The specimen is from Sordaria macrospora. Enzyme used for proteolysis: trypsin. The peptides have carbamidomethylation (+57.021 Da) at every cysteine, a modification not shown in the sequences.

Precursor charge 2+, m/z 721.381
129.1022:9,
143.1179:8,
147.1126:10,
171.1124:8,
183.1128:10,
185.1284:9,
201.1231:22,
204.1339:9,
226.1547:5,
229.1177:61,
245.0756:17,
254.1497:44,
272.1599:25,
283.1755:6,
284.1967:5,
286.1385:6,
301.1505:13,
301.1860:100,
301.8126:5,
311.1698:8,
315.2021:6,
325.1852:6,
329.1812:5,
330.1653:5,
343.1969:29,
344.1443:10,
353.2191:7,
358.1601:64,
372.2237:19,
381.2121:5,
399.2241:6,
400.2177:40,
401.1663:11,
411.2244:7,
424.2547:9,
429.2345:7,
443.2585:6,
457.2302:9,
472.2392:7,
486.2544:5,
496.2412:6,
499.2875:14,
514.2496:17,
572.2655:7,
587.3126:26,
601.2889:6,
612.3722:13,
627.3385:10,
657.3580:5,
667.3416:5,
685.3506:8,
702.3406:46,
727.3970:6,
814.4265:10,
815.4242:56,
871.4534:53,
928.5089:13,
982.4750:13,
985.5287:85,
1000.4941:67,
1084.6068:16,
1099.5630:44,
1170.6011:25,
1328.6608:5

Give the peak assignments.
147.1126 is y1+ +K, 204.1339 is y2+ +G, 301.1860 is y3+ +P, 372.2237 is y4+ +A, 443.2585 is y5+ +A, 587.3126 is y7+ +GS, 702.3406 is y8+ +D, 815.4242 is y9+ +I, 928.5089 is y10+ +L, 985.5287 is y11+ +G, 1084.6068 is y12+ +V, 1328.6608 is y14+ +DE, 229.1177 is b2+ +ID, 358.1601 is b3+ +E, 457.2302 is b4+ +V, 514.2496 is b5+ +G, 627.3385 is b6+ +L, 129.1022 is y1-H2O+, 283.1755 is y3-H2O+, 496.2412 is b5-H2O+, 201.1231 is a2+, 330.1653 is a3+, 429.2345 is a4+, 486.2544 is a5+, 143.1179 is int. GL-CO, 171.1124 is int. GL, 245.0756 is int. DE, 284.1967 is int. GLI, 286.1385 is int. EVG, 344.1443 is int. DEV, 399.2241 is int. EVGL, 401.1663 is int. DEVG

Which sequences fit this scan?
IDEVGLIDGSAAPGK (secure)

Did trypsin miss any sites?
It has none.

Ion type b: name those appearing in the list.
b2, b3, b4, b5 and b6.

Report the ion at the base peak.
That peak, m/z 301.1860, is y3+: the last 3 residues (PGK), charge 1+.